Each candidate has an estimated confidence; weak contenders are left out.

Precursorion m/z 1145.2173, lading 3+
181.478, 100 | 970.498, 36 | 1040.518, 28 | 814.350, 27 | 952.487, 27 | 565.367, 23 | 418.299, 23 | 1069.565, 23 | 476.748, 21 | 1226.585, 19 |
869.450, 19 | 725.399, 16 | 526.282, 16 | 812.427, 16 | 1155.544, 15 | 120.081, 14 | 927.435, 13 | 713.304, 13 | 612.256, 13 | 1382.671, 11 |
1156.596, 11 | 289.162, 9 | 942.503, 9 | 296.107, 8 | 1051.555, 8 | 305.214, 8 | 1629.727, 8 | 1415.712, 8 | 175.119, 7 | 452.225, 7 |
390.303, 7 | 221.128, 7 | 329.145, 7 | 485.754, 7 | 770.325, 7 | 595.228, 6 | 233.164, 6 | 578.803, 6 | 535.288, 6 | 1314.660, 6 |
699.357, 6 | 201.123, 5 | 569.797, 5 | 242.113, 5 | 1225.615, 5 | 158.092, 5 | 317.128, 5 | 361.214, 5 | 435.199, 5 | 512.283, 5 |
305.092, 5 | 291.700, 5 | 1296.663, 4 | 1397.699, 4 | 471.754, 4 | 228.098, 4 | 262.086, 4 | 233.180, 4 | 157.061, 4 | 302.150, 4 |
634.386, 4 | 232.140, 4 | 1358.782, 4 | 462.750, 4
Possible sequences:
1) (tmtpro)-LFC(cam)SGTVSSATFLESC(cam)GVADLITTC(cam)YGGR: very strong, 99%
Mods: a TMTpro tag on the N-terminus, carbamidomethylation on C3, carbamidomethylation on C16 and carbamidomethylation on C25
Theoretical neutral mass: 3432.6325 Da
Explained intensity: 65%
Bond coverage: 23 of 28
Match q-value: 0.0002
Protein: Glycerol-3-phosphate dehydrogenase [NAD(+)], cytoplasmic (Gpd1, P13707)
Residues: 241-269
Observed mass: 3432.630 Da
Interpreted peaks: 120.081 is immonium F, 158.092 is y1-NH3, 175.119 is y1, 201.123 is int(TV), 232.140 is y2, 262.086 is int(TC(cam)), 289.162 is y3, 305.092 is int(C(cam)SG), 305.214 is whole tag, 317.128 is int(C(cam)GV), 390.303 is a1, 418.299 is b1, 435.199 is y4-NH3, 452.225 is y4, 565.367 is b2, 595.228 is y5-NH3, 612.256 is y5, 713.304 is y6, 725.399 is b3, 812.427 is b4, 814.350 is y7, 869.450 is b5, 927.435 is y8, 942.503 is a6, 952.487 is b6-H2O, 970.498 is b6, 1040.518 is y9, 1051.555 is b7-H2O, 1069.565 is b7, 1155.544 is y10, 1156.596 is b8, 1225.615 is b9-H2O, 1226.585 is y11, 1296.663 is b10-H2O, 1314.660 is b10, 1382.671 is y13, 1397.699 is b11-H2O, 1415.712 is b11, 1629.727 is y15

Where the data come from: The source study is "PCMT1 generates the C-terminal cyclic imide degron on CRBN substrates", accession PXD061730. The study covers Homo sapiens and Mus musculus. Recorded for this sample: run type: fraction series; material: hippocampus; tmt channels: wild type and Crbn knockout mice (4 each); fraction: 4. Protein cleavage by trypsin. Fragmentation by HCD; spectra measured on Orbitrap Eclipse.